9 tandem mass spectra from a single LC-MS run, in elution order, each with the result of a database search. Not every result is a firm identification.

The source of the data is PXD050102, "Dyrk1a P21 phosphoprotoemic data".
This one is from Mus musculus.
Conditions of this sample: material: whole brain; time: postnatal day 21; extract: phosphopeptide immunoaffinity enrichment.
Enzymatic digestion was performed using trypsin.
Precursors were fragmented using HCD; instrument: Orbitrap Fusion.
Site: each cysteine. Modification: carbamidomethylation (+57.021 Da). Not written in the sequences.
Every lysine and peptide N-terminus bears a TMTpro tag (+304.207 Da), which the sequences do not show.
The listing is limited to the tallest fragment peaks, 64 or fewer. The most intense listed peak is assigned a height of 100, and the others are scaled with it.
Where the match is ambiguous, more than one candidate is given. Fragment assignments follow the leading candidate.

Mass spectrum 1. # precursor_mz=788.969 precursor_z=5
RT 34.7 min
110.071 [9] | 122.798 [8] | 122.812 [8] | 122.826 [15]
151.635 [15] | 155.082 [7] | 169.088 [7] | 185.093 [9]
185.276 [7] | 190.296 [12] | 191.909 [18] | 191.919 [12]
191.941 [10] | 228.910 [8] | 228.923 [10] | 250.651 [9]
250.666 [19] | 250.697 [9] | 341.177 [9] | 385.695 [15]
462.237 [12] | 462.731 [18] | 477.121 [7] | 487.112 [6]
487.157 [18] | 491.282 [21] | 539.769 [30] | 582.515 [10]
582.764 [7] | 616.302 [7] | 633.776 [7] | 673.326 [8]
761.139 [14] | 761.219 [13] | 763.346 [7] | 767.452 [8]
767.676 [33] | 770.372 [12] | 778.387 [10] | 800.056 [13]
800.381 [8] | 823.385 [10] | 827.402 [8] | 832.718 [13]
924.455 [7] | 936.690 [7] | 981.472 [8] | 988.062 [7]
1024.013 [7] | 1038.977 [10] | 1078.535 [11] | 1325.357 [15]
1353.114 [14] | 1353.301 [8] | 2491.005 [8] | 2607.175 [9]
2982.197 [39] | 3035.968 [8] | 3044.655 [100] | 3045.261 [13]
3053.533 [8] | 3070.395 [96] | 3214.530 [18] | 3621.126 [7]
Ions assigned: 462.237 is y4, 616.302 is y6, 673.326 is y7, 770.372 is y8, 385.695 is y8++, 827.402 is y9, 924.455 is y10, 462.731 is y10++, 981.472 is y11, 1078.535 is y12, 539.769 is y12++, 1038.977 is y23++, 778.387 is b4, 763.346 is b10++, 633.776 is b8-H2O++, 110.071 is Imm-H
Peptide call: RDSDMAS(ph)HIQQPGGHGNPGPAPSPSPGPGPGPGASER
Estimated confidence: 0.70
Not ruled out: RDS(ph)DMASHIQQPGGHGNPGPAPSPSPGPGPGPGASER, probability 0.15
Positional isomers that this scan does not fully resolve.
Source protein: Asc-type amino acid transporter 1 (Slc7a10, P63115); Location: 3-39; Measured neutral mass: 3939.809 Da

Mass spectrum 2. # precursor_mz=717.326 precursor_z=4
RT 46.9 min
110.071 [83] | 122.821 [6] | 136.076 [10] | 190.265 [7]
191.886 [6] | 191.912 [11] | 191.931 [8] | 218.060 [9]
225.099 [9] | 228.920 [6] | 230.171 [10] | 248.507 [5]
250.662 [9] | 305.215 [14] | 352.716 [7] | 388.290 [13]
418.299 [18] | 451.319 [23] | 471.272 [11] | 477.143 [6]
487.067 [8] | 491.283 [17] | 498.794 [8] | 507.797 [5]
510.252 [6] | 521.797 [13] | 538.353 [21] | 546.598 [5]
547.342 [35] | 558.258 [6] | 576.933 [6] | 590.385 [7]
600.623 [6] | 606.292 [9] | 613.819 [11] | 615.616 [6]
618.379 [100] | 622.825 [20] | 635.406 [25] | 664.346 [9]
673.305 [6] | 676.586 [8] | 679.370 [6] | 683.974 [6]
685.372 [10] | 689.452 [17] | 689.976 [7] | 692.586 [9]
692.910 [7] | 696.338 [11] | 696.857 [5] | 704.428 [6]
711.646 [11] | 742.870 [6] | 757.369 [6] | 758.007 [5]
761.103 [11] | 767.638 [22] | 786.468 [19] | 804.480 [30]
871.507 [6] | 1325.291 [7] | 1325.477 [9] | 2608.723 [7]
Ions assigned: 451.319 is y1, 538.353 is y2, 635.406 is y3, 418.299 is b1, 547.342 is b2, 618.379 is b3, 804.480 is b5, 471.272 is b6++, 521.797 is b7++, 622.825 is b9++, 558.258 is b12+++, 704.428 is y4-H3PO4, 352.716 is y4-H3PO4++, 786.468 is b5-H2O, 613.819 is b9-H2O++, 590.385 is a3, 218.060 is int. CG, 225.099 is int. SH, 110.071 is Imm-H, 136.076 is Imm-Y, 305.215 is tag ion
Peptide call: LEAVSHTSDMHCGYGDS(ph)PSK
Estimated confidence: 0.90
Share of listed intensity explained: 57%; Source protein: Adenylyl cyclase-associated protein 1 (Cap1, P40124); Location: 18-37; Measured neutral mass: 2865.275 Da

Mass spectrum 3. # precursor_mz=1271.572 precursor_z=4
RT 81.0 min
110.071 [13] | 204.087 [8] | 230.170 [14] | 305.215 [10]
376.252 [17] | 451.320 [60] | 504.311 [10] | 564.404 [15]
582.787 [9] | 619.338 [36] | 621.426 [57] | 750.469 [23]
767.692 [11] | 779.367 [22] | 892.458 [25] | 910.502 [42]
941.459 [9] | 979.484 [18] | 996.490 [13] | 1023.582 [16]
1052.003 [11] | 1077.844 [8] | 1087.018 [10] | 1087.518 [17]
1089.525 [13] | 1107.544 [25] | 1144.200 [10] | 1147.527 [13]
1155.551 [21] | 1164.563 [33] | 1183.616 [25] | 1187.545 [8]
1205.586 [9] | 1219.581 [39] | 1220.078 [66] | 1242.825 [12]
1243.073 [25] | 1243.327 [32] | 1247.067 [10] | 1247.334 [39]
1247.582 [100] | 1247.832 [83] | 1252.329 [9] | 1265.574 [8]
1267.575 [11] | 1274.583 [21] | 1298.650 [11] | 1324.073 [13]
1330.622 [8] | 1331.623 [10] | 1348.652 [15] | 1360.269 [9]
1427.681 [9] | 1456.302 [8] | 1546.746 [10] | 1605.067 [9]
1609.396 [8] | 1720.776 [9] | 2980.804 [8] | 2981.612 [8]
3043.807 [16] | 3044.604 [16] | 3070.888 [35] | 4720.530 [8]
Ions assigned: 451.320 is y1, 564.404 is y2, 621.426 is y3, 750.469 is y4, 910.502 is y5, 1023.582 is y6, 1183.616 is y7, 1298.650 is y8, 1427.681 is y9, 376.252 is b1, 504.311 is b2, 619.338 is b3, 779.367 is b4, 892.458 is b5, 979.484 is b6, 1107.544 is b7, 1164.563 is b8, 1348.652 is b10, 1546.746 is b12, 941.459 is b15++, 1087.018 is b18++, 1155.551 is b19++, 1219.581 is b20++, 1274.583 is y19-H3PO4++, 1089.525 is b7-H2O, 1331.623 is b10-NH3, 110.071 is Imm-H, 305.215 is tag ion, 1087.518 is b18++ M+1, 1220.078 is b20++ M+1
Peptide call: AQDCISQGPSPTPTHGYAHQPPLMHS(ph)ESMEEDCLCEGLK
Estimated confidence: 0.50
Not ruled out: AQDCISQGPSPTPTHGYAHQPPLMHSES(ph)MEEDCLCEGLK, probability 0.45
Positional isomers that this scan does not fully resolve.
Source protein: Serine/threonine-protein kinase SIK3 (Sik3, Q6P4S6); Location: 1116-1154; Measured neutral mass: 5082.259 Da

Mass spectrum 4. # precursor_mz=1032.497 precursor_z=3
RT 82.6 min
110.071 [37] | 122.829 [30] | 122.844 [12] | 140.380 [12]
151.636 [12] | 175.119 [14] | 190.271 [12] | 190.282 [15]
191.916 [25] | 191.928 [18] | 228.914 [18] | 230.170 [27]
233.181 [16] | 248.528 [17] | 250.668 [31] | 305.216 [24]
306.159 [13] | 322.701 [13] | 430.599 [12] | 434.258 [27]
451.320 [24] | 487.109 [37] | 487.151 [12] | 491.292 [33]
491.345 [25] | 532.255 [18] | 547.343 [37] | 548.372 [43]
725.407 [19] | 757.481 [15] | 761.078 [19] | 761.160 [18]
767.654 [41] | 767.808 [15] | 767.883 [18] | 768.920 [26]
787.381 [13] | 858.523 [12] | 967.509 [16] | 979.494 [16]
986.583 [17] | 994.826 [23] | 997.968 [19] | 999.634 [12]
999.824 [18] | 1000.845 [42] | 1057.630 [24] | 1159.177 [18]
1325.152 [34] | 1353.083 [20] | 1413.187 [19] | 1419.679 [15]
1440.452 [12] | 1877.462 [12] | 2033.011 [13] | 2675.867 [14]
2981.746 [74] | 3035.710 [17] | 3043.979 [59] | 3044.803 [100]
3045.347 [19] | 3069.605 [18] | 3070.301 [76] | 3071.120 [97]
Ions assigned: 175.119 is y1, 306.159 is y2, 532.255 is y4, 787.381 is y7, 434.258 is b1, 547.343 is b2, 757.481 is b4, 858.523 is b5, 986.583 is b6, 1057.630 is b7, 725.407 is b11++, 768.920 is b12++, 999.824 is precursor-H3PO4+++, 110.071 is Imm-H, 305.216 is tag ion
Peptide call: ELPLTQAPSAHSSITS(ph)GSCPGTPEMR
Estimated confidence: 0.40
Not ruled out: ELPLTQAPSAHSSITSGS(ph)CPGTPEMR, probability 0.20; ELPLTQAPSAHSSIT(ph)SGSCPGTPEMR, probability 0.15; ELPLTQAPSAHSS(ph)ITSGSCPGTPEMR, probability 0.10
Positional isomers that this scan does not fully resolve.
Source protein: Protein TANC2 (Tanc2, A2A690); Location: 413-438; Measured neutral mass: 3094.469 Da

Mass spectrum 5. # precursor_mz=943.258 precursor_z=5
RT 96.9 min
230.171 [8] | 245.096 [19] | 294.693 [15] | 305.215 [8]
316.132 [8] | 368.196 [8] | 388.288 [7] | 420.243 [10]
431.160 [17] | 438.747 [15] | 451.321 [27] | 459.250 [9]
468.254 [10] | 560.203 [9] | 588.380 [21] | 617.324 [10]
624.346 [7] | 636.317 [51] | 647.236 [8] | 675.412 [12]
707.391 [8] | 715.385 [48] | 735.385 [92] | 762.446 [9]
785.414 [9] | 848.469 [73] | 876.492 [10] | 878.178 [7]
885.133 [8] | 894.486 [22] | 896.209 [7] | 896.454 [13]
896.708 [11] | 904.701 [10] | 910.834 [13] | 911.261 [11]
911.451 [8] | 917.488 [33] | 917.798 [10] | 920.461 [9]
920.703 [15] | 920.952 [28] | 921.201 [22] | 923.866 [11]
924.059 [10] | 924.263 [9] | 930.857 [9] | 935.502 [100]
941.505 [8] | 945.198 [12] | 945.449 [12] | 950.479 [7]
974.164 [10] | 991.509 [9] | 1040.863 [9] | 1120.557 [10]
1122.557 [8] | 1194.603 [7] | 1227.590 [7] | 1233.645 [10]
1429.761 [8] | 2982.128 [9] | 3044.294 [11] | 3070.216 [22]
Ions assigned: 451.321 is y1, 588.380 is y2, 294.693 is y2++, 675.412 is y3, 762.446 is y4, 876.492 is y5, 438.747 is y5++, 991.509 is y6, 1120.557 is y7, 1233.645 is y8, 617.324 is y8++, 1429.761 is y10, 715.385 is y10++, 420.243 is b1, 636.317 is b3, 735.385 is b4, 848.469 is b5, 935.502 is b6, 785.414 is y12-H3PO4++, 917.488 is b6-H2O, 707.391 is a4, 245.096 is int. PM(ox), 316.132 is int. PM(ox)A, 431.160 is int. PM(ox)AD, 560.203 is int. PM(ox)ADE, 305.215 is tag ion
Peptide call: DSEVLSPM(ox)ADES(ph)LAVSHKDSLEAS(ph)PVLEDNSSHK
Estimated confidence: 0.30
Not ruled out: DSEVLSPM(ox)ADESLAVSHKDS(ph)LEAS(ph)PVLEDNSSHK, probability 0.25; DSEVLSPM(ox)ADESLAVS(ph)HKDSLEAS(ph)PVLEDNSSHK, probability 0.25
Positional isomers that this scan does not fully resolve.
Source protein: Ankyrin-2 (Ank2, Q8C8R3); Location: 2376-2409; Measured neutral mass: 4711.254 Da

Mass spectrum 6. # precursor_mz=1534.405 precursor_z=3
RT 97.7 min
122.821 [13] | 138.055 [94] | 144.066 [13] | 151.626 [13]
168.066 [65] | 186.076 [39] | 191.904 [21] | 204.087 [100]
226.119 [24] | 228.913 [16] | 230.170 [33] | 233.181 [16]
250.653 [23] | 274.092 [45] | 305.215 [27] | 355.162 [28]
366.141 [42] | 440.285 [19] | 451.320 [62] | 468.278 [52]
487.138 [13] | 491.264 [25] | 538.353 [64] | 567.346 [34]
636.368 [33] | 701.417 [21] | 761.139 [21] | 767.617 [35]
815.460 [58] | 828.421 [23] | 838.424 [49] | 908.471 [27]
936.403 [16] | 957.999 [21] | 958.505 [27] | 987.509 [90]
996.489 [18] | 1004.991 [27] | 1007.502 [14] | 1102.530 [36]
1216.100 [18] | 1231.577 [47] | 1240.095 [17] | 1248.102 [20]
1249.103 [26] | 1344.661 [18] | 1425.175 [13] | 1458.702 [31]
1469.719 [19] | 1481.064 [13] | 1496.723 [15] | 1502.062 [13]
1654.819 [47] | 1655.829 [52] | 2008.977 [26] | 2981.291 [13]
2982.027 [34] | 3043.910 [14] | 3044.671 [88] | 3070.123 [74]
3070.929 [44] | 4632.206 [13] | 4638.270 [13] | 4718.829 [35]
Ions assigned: 451.320 is y1, 538.353 is y2, 701.417 is y3, 815.460 is y4, 987.509 is y6, 1102.530 is y7, 1231.577 is y8, 1344.661 is y9, 1458.702 is y10, 1654.819 is y12, 2008.977 is y15, 1004.991 is y15++, 468.278 is b1, 567.346 is b2, 936.403 is b5, 1655.829 is b9, 828.421 is b9++, 636.368 is b3-H3PO4, 838.424 is b5-H3PO4, 996.489 is b7-H3PO4, 908.471 is b11-H3PO4++, 957.999 is b12-H3PO4++, 1248.102 is b17-H3PO4++, 1425.175 is b20-H3PO4++, 440.285 is a1, 226.119 is int. PQ, 355.162 is int. PQE, 305.215 is tag ion, 958.505 is b12-H3PO4++ M+1
Peptide call: YVS(ph)SDGTEKEEVTM(ox)QGM(ox)PQEPVNIEDGDNYSK
Estimated confidence: 0.70
Not ruled out: YVSS(ph)DGTEKEEVTM(ox)QGM(ox)PQEPVNIEDGDNYSK, probability 0.20
Positional isomers that this scan does not fully resolve.
Source protein: Ankyrin-2 (Ank2, Q8C8R3); Location: 3848-3879; Measured neutral mass: 4600.193 Da

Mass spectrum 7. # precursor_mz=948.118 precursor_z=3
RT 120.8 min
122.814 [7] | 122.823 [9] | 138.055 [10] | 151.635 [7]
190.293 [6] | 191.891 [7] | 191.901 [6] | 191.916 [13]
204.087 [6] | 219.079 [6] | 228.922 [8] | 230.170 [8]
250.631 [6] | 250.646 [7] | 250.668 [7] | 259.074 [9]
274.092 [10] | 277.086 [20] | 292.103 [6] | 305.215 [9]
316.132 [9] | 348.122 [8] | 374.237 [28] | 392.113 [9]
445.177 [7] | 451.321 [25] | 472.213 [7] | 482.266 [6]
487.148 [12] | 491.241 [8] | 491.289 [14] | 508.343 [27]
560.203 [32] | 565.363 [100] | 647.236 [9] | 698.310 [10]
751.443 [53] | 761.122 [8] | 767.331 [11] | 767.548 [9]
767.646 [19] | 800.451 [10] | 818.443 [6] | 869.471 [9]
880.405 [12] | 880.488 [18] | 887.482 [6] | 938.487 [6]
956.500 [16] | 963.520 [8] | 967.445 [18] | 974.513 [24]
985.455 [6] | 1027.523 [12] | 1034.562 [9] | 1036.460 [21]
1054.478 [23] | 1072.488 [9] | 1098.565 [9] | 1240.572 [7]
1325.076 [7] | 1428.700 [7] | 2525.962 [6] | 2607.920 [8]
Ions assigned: 451.321 is y1, 508.343 is y2, 565.363 is y3, 751.443 is y4, 880.488 is y5, 1027.523 is y6, 1098.565 is y7, 472.213 is b1, 698.310 is b3, 985.455 is b6, 1072.488 is b7, 1240.572 is b9, 963.520 is y6-CH4SO, 1034.562 is y7-CH4SO, 767.331 is b4-H2O, 800.451 is b5-H3PO4, 887.482 is b6-H3PO4, 967.445 is b6-H2O, 974.513 is b7-H3PO4, 1054.478 is b7-H2O, 219.079 is int. AM(ox), 259.074 is int. M(ox)E-H2O, 277.086 is int. M(ox)E, 316.132 is int. EW, 348.122 is int. AM(ox)E, 392.113 is int. M(ox)ED, 445.177 is int. PAM(ox)E, 560.203 is int. PAM(ox)ED, 305.215 is tag ion
Peptide call: S(ph)PESLSSPAM(ox)EDLAM(ox)EWGGK
Estimated confidence: 0.99
Share of listed intensity explained: 60%; Source protein: Microtubule-associated protein 1A (Map1a, Q9QYR6); Location: 1310-1329; Measured neutral mass: 2841.332 Da

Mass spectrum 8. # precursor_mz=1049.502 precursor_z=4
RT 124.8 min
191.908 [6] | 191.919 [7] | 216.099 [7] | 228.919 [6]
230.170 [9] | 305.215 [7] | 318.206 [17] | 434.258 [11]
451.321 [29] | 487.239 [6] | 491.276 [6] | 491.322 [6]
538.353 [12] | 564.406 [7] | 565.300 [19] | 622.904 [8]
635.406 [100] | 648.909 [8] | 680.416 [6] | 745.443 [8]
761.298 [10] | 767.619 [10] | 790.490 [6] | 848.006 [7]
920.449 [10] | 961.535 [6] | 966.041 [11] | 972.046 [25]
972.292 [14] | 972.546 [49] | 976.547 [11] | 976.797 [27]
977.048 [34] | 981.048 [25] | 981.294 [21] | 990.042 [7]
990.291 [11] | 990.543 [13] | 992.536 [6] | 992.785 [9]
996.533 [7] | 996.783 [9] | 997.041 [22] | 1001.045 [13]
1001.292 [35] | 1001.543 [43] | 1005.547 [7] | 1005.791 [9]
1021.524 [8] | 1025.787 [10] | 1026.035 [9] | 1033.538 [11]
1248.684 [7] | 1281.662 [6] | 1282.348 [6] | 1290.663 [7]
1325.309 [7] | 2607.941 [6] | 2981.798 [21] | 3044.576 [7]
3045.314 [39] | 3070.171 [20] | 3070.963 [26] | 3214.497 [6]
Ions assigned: 451.321 is y1, 538.353 is y2, 635.406 is y3, 318.206 is y3++, 434.258 is b1, 565.300 is b2, 920.449 is b6, 1033.538 is b7, 961.535 is y6-NH3, 1290.663 is y9-H3PO4, 305.215 is tag ion
Peptide call: EMPGSNIESS(ph)PEVEERPAVLSALDQS(ph)QSQPSK
Estimated confidence: 0.40
Not ruled out: EMPGSNIES(ph)S(ph)PEVEERPAVLSALDQSQSQPSK, probability 0.10; EMPGSNIES(ph)SPEVEERPAVLSALDQS(ph)QSQPSK, probability 0.10; EMPGSNIESSPEVEERPAVLS(ph)ALDQS(ph)QSQPSK, probability 0.10
Positional isomers that this scan does not fully resolve.
Measured neutral mass: 4193.979 Da

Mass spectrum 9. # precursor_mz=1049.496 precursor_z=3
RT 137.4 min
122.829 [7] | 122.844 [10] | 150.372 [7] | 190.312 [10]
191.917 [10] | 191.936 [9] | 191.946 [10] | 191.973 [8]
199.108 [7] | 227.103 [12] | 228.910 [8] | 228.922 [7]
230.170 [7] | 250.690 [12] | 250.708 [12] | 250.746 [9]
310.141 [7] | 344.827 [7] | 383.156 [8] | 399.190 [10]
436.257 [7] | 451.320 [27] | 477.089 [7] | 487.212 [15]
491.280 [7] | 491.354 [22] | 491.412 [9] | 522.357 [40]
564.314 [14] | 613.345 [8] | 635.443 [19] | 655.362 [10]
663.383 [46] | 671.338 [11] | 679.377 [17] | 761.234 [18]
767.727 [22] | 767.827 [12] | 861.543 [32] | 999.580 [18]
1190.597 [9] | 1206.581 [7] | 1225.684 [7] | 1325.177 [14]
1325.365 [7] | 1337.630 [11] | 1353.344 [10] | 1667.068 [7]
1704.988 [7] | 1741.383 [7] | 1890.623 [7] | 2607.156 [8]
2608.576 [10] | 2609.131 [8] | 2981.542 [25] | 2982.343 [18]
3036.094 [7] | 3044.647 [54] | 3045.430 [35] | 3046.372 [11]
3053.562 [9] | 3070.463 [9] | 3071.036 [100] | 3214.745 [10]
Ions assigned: 451.320 is y1, 522.357 is y2, 635.443 is y3, 861.543 is y5, 671.338 is y9++, 436.257 is b1, 564.314 is b2, 663.383 is b3, 1190.597 is b8, 1337.630 is b9, 399.190 is int. PTAE
Peptide call: MQVPTAEEM(ox)SSLT(ph)PESS(ph)PELAK
Estimated confidence: 0.35
Not ruled out: MQVPTAEEM(ox)SS(ph)LTPESS(ph)PELAK, probability 0.10; MQVPTAEEM(ox)SSLT(ph)PES(ph)SPELAK, probability 0.10; MQVPTAEEM(ox)S(ph)SLTPESS(ph)PELAK, probability 0.10
Positional isomers that this scan does not fully resolve.
Measured neutral mass: 3145.466 Da